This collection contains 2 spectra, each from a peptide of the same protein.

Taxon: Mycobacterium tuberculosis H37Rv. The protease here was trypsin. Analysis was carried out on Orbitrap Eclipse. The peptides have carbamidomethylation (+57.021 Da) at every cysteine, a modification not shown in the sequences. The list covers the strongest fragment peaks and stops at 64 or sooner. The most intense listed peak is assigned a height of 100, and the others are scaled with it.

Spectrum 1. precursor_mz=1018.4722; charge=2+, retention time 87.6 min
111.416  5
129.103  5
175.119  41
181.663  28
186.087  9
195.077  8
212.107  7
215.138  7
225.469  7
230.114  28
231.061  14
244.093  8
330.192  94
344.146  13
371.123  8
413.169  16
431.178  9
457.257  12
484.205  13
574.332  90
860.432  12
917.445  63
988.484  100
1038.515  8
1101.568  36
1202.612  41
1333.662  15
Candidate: DDLSASNMTIAGGNDGGATLR 0.99
Peak labels:
- 175.119: y1+
- 186.087: int(AGG)
- 215.138: int(TI)
- 230.114: int(GAT)
- 231.061: b2+
- 344.146: b3+
- 413.169: b4-H2O+
- 431.178: b4+
- 484.205: b5-H2O+
- 574.332: y6+
- 860.432: y9+
- 917.445: y10+
- 988.484: y11+
- 1101.568: y12+
- 1202.612: y13+
- 1333.662: y14+

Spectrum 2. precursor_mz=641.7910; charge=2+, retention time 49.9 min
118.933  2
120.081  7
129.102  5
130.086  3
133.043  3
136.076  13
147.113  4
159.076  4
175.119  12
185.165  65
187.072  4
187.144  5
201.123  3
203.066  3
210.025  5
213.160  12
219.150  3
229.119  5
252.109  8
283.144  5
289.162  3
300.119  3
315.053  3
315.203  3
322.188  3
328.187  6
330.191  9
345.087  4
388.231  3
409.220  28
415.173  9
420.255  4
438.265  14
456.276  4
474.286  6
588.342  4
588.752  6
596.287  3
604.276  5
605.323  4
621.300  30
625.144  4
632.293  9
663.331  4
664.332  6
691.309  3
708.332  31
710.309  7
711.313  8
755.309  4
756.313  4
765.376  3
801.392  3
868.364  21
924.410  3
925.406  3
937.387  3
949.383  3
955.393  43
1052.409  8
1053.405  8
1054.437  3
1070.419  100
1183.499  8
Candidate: VIDSCSPDSFR 0.99
Peak labels:
- 120.081: F immonium
- 133.043: C(cam) immonium
- 175.119: y1+
- 185.165: a2+
- 201.123: int(ID-CO)
- 203.066: int(DS)
- 213.160: b2+
- 229.119: int(ID)
- 300.119: int(SPD)
- 322.188: y2+
- 328.187: b3+
- 409.220: y3+
- 604.276: y5-NH3+
- 621.300: y5+
- 691.309: y6-NH3+
- 708.332: y6+
- 868.364: y7+
- 937.387: y8-H2O+
- 955.393: y8+
- 1052.409: y9-H2O+
- 1053.405: y9-H2O+ iso1
- 1070.419: y9+
- 1183.499: y10+
Probably co-isolated: NHYPQDLECTAQESTK [z=3] - y1+ 147.113, b2+ 252.109, b3+ 415.173, y6+ 663.331, b6+ 755.309, y8+ 924.410

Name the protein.
p-hydroxybenzoic acid--AMP ligase FadD22 (fadD22, P9WQ61).

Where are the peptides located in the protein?
VIDSCSPDSFR (250-260), DDLSASNMTIAGGNDGGATLR (512-532).

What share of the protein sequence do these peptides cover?
Covered residues: 32/705 (5%).